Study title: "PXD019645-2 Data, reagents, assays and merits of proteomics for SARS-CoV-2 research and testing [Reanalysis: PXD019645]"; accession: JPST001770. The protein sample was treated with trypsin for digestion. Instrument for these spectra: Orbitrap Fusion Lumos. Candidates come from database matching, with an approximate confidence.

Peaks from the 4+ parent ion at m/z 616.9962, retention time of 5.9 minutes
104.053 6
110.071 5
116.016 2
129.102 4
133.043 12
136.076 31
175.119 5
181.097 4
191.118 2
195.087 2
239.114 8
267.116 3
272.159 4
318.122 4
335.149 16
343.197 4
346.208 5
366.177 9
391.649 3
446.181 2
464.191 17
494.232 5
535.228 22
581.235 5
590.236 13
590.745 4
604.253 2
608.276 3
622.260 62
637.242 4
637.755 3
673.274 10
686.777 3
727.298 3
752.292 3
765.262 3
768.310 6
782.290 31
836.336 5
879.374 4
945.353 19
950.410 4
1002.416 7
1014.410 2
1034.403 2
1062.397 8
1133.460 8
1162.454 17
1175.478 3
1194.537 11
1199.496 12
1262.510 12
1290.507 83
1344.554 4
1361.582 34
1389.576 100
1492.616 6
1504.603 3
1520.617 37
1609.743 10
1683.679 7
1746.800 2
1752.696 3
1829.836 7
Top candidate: DLHQNC[+57.0215]PHC[+57.0215]QVMYC[+57.0215]SAEC[+57.0215]R
Estimated confidence: 0.99
Chemical formula: C97H149N33O33S5 | Calculated mass: 2463.9599 Da | Error: -1.7 ppm | Cleavages seen: 15 of 18 | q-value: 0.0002 | Order not fixed by the main ion series: D1-H3, P7-H8
Peak labels: {"b11": 1389.576, "b10": 1290.507, "y5": 622.260, "b12": 1520.617, "a11": 1361.582, "Imm-Y": 136.076, "y6": 782.290, "y4": 535.228, "y7": 945.353, "y3": 464.191, "b9": 1162.454, "y2": 335.149, "Imm-C(cam)": 133.043, "a10": 1262.510, "b3": 366.177, "b8": 1002.416, "b13": 1683.679, "b6": 768.310, "a12": 1492.616, "Imm-M": 104.053, "y1": 175.119, "Imm-H": 110.071, "b4": 494.232, "b10-NH3²⁺": 637.242, "y2-NH3": 318.122, "b5": 608.276, "b11-NH3²⁺": 686.777, "y6-NH3": 765.262, "y6²⁺": 391.649, "b12-NH3²⁺": 752.292, "y5-H2O": 604.253, "y3-H2O": 446.181}